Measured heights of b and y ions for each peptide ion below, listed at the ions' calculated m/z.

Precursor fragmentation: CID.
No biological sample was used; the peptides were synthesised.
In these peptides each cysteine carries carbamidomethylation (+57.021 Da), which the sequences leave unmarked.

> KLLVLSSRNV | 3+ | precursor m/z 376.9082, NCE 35
118.0863; 23 y1 | 178.1388; 3 b3++ | 227.6730; 43 b4++ | 232.1292; 16 y2 | 238.1348; 60 y4++ | 242.1863; 20 b2 | 281.6508; 733 y5++ | 284.2151; 350 b5++
327.7311; 413 b6++ | 338.1928; 352 y6++ | 371.2471; 25 b7++ | 387.7271; 11 y7++ | 388.2303; 104 y3 | 444.2691; 11 y8++ | 449.2976; 62 b8++ | 454.3388; 1000 b4
475.2623; 365 y4 | 500.8111; 43 y9++ | 506.3191; 416 b9++ | 562.2944; 828 y5 | 567.4229; 464 b5 | 654.4549; 34 b6 | 675.3784; 14 y6 | 741.4869; 1 b7
774.4468; 1 y7

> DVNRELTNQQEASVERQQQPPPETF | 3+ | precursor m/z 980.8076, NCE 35
329.1456; 1 b3 | 396.1765; 1 y3 | 485.2467; 1 b4 | 493.2293; 23 y4 | 535.7649; 1 b9++ | 590.2820; 101 y5 | 599.7942; 1 b10++ | 614.2892; 4 b5
614.3094; 4 y10++ | 664.3155; 8 b11++ | 678.8307; 3 y11++ | 687.3348; 1000 y6 | 699.8340; 7 b12++ | 727.3734; 9 b6 | 728.3650; 9 y12++ | 771.8810; 3 y13++
792.8843; 6 b14++ | 807.3995; 7 y14++ | 815.3934; 35 y7 | 828.4210; 7 b7 | 857.4056; 9 b15++ | 871.9208; 6 y15++ | 935.4561; 49 b16++ | 935.9501; 49 y16++
942.4639; 6 b8 | 943.4520; 14 y8 | 999.4854; 39 b17++ | 999.9794; 39 y17++ | 1057.0009; 6 y18++ | 1063.5146; 176 b18++ | 1070.5225; 9 b9 | 1071.5105; 11 y9
1107.5248; 9 y19++ | 1176.0703; 104 b20++ | 1198.5811; 3 b10 | 1227.6117; 8 y10 | 1228.5880; 11 y21++ | 1273.1232; 2 b22++ | 1327.6237; 6 b11 | 1337.6444; 93 b23++
1356.6543; 12 y11 | 1398.6608; 7 b12 | 1455.7227; 1 y12 | 1485.6929; 2 b13 | 1542.7546; 1 y13 | 1584.7612; 1 b14 | 1613.7919; 1 y14 | 1713.8038; 2 b15

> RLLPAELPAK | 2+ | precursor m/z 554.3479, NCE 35
218.1499; 50 y2 | 270.1924; 12 b2 | 276.1868; 7 b5++ | 279.1683; 1 y5++ | 315.2027; 580 y3 | 340.7081; 15 b6++ | 383.2765; 102 b3 | 397.2502; 28 b7++
419.7553; 2 y8++ | 428.2867; 487 y4 | 445.7766; 26 b8++ | 476.2973; 1 y9++ | 480.3293; 14 b4 | 481.2951; 6 b9++ | 551.3664; 3 b5 | 557.3293; 1 y5
628.3665; 9 y6 | 680.4090; 838 b6 | 725.4192; 92 y7 | 793.4930; 1000 b7 | 838.5033; 17 y8 | 890.5458; 10 b8 | 951.5873; 38 y9 | 961.5829; 229 b9

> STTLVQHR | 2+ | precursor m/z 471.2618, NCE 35
175.1190; 300 y1 | 189.0870; 105 b2 | 270.1561; 39 y4++ | 290.1347; 79 b3 | 312.1779; 334 y2 | 326.6981; 150 y5++ | 377.2219; 604 y6++ | 384.2060; 39 b7++
403.2187; 186 b4 | 440.2365; 1000 y3 | 502.2871; 120 b5 | 539.3049; 899 y4 | 630.3457; 65 b6 | 652.3889; 443 y5 | 753.4366; 369 y6 | 767.4046; 198 b7
854.4843; 10 y7

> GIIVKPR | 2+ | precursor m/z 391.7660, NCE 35
171.1128; 103 b2 | 175.1190; 28 y1 | 250.1712; 34 y4++ | 256.1837; 4 b5++ | 272.1717; 143 y2 | 284.1969; 219 b3 | 304.7101; 1 b6++ | 306.7132; 1000 y5++
363.2552; 31 y6++ | 383.2653; 60 b4 | 400.2667; 391 y3 | 499.3351; 733 y4 | 511.3603; 2 b5 | 608.4130; 2 b6 | 612.4191; 312 y5 | 725.5032; 1 y6

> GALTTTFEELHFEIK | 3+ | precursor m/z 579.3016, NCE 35
195.1234; 7 y3++ | 242.1499; 83 b3 | 260.1969; 86 y2 | 268.6576; 16 y4++ | 337.1870; 18 y5++ | 343.1976; 96 b4 | 389.2395; 23 y3 | 393.7291; 31 y6++
444.2453; 67 b5 | 458.2504; 50 y7++ | 522.7717; 167 y8++ | 545.2930; 57 b6 | 600.7984; 19 b11++ | 646.8297; 156 y10++ | 673.3668; 51 y5 | 674.3326; 119 b12++
692.3614; 49 b7 | 697.3535; 802 y11++ | 738.8539; 121 b13++ | 747.8774; 779 y12++ | 786.4509; 64 y6 | 795.3959; 104 b14++ | 804.4194; 1000 y13++ | 821.4039; 21 b8
915.4935; 31 y7 | 950.4465; 11 b9 | 1044.5360; 17 y8 | 1063.5306; 1 b10

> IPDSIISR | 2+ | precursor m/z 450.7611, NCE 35
175.1190; 6 y1 | 211.1441; 29 b2 | 244.6632; 2 y4++ | 262.1510; 18 y2 | 288.1792; 1 y5++ | 326.1711; 15 b3 | 345.6927; 1 y6++ | 375.2350; 65 y3
394.2191; 1000 y7++ | 413.2031; 19 b4 | 488.3191; 29 y4 | 526.2871; 16 b5 | 575.3511; 76 y5 | 639.3712; 7 b6 | 690.3781; 175 y6 | 726.4033; 2 b7
787.4308; 183 y7

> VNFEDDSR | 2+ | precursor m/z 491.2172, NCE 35
175.1190; 10 y1 | 214.1186; 353 b2 | 262.1510; 334 y2 | 361.1870; 139 b3 | 377.1779; 80 y3 | 384.6616; 89 y6++ | 441.6830; 84 y7++ | 605.2566; 36 b5
621.2474; 315 y5 | 720.2835; 108 b6 | 768.3159; 1000 y6 | 807.3156; 3 b7 | 882.3588; 92 y7

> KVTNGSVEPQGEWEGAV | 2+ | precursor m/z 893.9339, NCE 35
329.2183; 20 b3 | 375.1874; 46 y4 | 408.2165; 4 b8++ | 443.2613; 17 b4 | 500.2827; 15 b5 | 549.2829; 2 b11++ | 561.2667; 103 y5 | 587.3148; 16 b6
613.8042; 23 b12++ | 686.3832; 365 b7 | 690.3093; 30 y6 | 747.3308; 91 y7 | 771.3652; 173 b14++ | 799.8759; 101 b15++ | 815.4258; 1000 b8 | 835.3945; 840 b16++
875.3893; 94 y8 | 912.4785; 21 b9 | 972.4421; 984 y9 | 1040.5371; 116 b10 | 1097.5586; 28 b11 | 1101.4847; 294 y10 | 1200.5531; 31 y11 | 1226.6012; 229 b12
1287.5852; 24 y12 | 1344.6067; 32 y13 | 1412.6804; 121 b13 | 1458.6495; 25 y14 | 1541.7230; 47 b14 | 1559.6973; 24 y15 | 1598.7445; 2 b15 | 1669.7816; 2 b16